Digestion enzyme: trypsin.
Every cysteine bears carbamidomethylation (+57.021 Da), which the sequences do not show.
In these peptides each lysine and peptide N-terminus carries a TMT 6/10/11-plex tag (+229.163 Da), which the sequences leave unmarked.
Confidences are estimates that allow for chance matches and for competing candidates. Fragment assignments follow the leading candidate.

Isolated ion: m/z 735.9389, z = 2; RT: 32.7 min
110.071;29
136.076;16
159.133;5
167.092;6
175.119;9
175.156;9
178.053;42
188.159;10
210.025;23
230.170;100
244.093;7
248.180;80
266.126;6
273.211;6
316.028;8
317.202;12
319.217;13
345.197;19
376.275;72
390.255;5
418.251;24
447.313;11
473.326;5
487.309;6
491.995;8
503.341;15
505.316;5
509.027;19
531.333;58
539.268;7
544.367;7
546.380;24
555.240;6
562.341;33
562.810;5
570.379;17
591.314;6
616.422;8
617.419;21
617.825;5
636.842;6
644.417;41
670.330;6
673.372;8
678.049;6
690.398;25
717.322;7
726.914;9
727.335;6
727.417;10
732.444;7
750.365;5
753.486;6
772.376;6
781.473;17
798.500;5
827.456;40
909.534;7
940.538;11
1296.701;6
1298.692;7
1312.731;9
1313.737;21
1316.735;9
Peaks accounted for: 110.071 is imm(H), 230.170 is tag ion, 317.202 is b1, 376.275 is y1, 390.255 is a2, 418.251 is b2, 487.309 is y2-H2O, 503.341 is a3, 505.316 is y2, 531.333 is b3, 562.341 is y3, 616.422 is a4, 644.417 is b4, 673.372 is y4-NH3, 690.398 is y4, 727.417 is precursor-NH3(2+), 753.486 is a5, 781.473 is b5, 827.456 is y5, 909.534 is b6, 940.538 is y6
Ranking:
- STLIHQGEK, probability 99%
Mods: only the fixed ones
Elemental formula: C59[13C]8H113N15[15N]2O19
Monoisotopic mass: 1469.8608 Da
Intensity explained: 51%